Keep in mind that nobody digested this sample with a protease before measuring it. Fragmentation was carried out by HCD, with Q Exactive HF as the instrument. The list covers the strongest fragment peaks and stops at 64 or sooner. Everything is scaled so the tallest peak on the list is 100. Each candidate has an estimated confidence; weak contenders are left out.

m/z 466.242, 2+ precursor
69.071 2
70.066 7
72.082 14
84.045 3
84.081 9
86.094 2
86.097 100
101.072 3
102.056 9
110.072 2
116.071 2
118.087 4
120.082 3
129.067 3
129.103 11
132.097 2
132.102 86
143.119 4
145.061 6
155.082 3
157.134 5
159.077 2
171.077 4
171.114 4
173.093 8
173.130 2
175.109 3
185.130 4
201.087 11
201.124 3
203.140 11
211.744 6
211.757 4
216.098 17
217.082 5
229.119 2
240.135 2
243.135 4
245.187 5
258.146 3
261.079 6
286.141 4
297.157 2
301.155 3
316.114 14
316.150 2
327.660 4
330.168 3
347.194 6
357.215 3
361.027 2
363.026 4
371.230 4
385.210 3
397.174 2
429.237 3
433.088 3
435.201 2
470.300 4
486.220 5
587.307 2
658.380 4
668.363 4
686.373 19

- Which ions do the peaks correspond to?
  y1 132.10; y2 203.14; y4 347.19; b2 201.09; b3 316.11; b5 486.22; y2-H2O 185.13; a2 173.09; int. GA-CO 101.07; int. GA 129.07; int. LG-CO 143.12; int. SG 145.06; int. LG 171.11; int. DL-CO 201.12; int. SGA 216.10; int. DL 229.12; int. DLG 286.14; int. LGVS 357.22; int. DLGV 385.21; imm(V) 72.08; imm(E-H2O) 84.05; imm(L/I) 86.10; imm(E) 102.06

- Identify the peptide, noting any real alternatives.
  AEDLGVSGAL
Reliability: 0.98

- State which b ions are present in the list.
  b2, b3 and b5.

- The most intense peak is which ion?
  That peak, m/z 86.097, is imm(L/I): the immonium ion of leucine or isoleucine.

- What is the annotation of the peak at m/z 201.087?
  You are looking at b2 at m/z 201.087, which corresponds to the first 2 residues (AE), charge 1+.

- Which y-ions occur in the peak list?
  y1, y2 and y4.